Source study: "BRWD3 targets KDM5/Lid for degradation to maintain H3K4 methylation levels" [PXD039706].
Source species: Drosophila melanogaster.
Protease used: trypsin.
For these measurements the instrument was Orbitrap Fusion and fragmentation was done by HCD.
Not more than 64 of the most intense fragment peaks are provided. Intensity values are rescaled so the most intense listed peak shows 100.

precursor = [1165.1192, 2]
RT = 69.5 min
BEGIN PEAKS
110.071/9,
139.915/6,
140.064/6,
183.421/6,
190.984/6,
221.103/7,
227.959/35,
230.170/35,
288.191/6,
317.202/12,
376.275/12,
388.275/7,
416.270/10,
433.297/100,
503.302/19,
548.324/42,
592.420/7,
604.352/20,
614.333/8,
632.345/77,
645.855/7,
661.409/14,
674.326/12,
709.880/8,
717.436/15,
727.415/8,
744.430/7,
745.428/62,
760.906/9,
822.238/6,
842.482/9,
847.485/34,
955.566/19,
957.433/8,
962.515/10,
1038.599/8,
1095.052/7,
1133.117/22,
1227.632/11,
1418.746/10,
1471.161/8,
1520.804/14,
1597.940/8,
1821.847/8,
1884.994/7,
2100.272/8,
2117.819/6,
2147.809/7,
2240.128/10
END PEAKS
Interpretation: [+229.1629]-SVSELPIM[+15.9949]HQDWLN[+0.9840]GK[+229.1629], 0.99
Molecular formula: C98[13C]8H167N23[15N]2O31S; Error: +2.1 ppm; Intensity explained: 74%; Cleavages seen: 14 of 15; Neutral mass: 2328.224 Da; Stretches of unproven order: H9-Q10
Labelled peaks: 110.071: imm. H, 230.170: cleaved tag, 317.202: b1, 376.275: y1, 388.275: a2, 416.270: b2, 433.297: y2, 503.302: b3, 548.324: y3, 604.352: a4, 614.333: b4-H2O, 632.345: b4, 661.409: y4, 717.436: a5, 727.415: b5-H2O, 745.428: b5, 842.482: b6, 847.485: y5, 955.566: b7, 962.515: y6, 1038.599: b8-CH4SO, 1133.117: precursor-CH4SO²⁺, 1227.632: y8, 1418.746: b11-CH4SO, 1520.804: y11-CH4SO